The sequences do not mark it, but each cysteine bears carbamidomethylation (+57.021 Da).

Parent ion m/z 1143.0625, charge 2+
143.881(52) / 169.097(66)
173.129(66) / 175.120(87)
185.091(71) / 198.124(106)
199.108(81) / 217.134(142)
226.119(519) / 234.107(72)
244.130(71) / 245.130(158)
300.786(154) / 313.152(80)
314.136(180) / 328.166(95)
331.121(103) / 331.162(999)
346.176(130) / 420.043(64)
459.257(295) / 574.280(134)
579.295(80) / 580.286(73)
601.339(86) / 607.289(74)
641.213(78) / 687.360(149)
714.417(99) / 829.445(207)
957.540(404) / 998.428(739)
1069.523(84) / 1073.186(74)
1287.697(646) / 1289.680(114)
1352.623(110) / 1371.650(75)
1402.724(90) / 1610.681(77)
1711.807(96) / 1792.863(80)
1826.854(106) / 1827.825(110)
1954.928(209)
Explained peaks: 234.107 y(2), 331.162 y(3), 459.257 y(4), 574.280 y(5), 687.360 y(6), 1287.697 y(11), 1402.724 y(12), 1792.863 y(15), 1069.523 y(18)++, 245.130 b(2), 346.176 b(3), 607.289 b(5), 998.428 b(8), 1711.807 b(14), 1826.854 b(15), 1954.928 b(16), 313.152 y(3)-H2O, 314.136 y(3)-NH3, 328.166 b(3)-H2O, 1352.623 b(11)-H2O, 217.134 a(2), 579.295 a(5), 198.124 internal-PQ-CO, 199.108 internal-PT, 226.119 internal-PQ, 244.130 internal-DK, 714.417 internal-PKFEVL
Possible sequences:
- FPTFNFEDPKFEVLDKPQS	99%
Elemental formula: C108H153N23O32; Monoisotopic mass: 2284.1052 Da; Intensity explained: 74%; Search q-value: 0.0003; Residues whose order the peaks leave open: F6-E7, P9-V13, Q18-S19

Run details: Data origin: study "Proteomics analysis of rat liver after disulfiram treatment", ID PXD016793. The sample material stems from Rattus norvegicus. Sample conditions: strain: Sprague-Dawley; material: liver; treatment: none (standard diet alone); dose: 0 mg/kg body weight; medium: standard diet; time: 12 weeks. Proteolysis: trypsin. Instrument and fragmentation method: Q Exactive, HCD.